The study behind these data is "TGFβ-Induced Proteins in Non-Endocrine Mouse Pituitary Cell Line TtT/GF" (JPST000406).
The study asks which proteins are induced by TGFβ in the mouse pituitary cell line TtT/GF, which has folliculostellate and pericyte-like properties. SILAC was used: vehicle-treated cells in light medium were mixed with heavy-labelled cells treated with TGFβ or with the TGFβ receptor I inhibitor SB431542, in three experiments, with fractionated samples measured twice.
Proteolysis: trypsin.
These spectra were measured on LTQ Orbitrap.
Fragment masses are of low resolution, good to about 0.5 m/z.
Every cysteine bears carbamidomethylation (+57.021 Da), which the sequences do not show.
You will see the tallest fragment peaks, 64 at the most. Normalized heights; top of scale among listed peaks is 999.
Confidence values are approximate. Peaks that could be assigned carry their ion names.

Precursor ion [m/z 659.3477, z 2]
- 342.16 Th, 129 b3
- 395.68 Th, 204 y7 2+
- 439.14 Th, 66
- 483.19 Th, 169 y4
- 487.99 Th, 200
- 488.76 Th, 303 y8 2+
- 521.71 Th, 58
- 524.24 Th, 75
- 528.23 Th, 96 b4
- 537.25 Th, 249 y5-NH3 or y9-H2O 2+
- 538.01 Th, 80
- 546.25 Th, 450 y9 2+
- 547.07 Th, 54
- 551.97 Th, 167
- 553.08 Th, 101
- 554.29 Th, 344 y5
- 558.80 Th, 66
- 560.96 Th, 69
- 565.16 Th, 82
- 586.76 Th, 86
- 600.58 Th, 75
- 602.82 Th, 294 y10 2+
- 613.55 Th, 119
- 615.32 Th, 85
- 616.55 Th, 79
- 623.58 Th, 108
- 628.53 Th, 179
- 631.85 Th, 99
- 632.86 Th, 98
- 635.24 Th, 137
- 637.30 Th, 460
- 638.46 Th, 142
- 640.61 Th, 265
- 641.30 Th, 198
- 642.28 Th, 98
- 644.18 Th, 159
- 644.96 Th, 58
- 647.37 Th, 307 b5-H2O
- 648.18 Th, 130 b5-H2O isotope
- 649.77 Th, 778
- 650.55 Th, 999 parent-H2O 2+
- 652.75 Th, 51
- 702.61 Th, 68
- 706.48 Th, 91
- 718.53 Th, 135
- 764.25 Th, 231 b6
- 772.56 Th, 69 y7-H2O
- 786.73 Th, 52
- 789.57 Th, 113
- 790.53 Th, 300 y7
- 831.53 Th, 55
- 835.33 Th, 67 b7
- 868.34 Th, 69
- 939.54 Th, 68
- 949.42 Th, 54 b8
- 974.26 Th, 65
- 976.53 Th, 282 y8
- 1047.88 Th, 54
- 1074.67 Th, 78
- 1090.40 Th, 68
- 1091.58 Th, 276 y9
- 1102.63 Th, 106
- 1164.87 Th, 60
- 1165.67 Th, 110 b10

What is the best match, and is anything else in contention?
1) ILDWHVANTDK[Label:13C(6)], 99%

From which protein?
Transaldolase (Taldo1, Q93092), residues 193 to 203.